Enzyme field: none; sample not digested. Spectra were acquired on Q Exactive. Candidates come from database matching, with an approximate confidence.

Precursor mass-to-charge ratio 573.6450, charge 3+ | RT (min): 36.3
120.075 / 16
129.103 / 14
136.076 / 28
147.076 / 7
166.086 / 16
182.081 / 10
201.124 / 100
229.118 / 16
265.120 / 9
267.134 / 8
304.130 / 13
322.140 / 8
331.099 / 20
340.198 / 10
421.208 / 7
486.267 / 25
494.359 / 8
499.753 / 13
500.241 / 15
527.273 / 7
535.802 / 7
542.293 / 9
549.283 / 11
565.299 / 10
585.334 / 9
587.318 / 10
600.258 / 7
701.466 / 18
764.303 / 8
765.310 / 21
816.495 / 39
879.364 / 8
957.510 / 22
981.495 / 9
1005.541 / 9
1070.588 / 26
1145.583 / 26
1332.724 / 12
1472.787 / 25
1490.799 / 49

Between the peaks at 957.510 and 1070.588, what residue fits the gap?
The separation is 113.078, consistent with leucine or isoleucine (L/I) at residue mass 113.084.

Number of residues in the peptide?
Residues: 15.

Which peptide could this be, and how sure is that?
  DLGTYVINKQTPNKQ (confident)

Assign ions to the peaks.
ion	m/z
y1	147.076
y4	486.267
y5	587.318
y8	957.510
y9	1070.588
y9^2	535.802
y10^2	585.334
y11	1332.724
y13	1490.799
b2	229.118
y13-H2O	1472.787
a2	201.124
internal TY	265.120
internal GTY-H2O	304.130
internal GTY	322.140
internal PNK	340.198
internal GTYV	421.208
imm. Y	136.076

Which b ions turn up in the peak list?
b2.

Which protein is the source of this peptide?
Frataxin, mitochondrial (FXN, Q16595), residues 139 to 153.

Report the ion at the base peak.
The ion observed at m/z 201.124 is a2. It represents the first 2 residues (DL), charge 1+, minus CO.

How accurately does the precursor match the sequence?
Compared with the calculated m/z (573.6406), the error amounts to +7.7 ppm.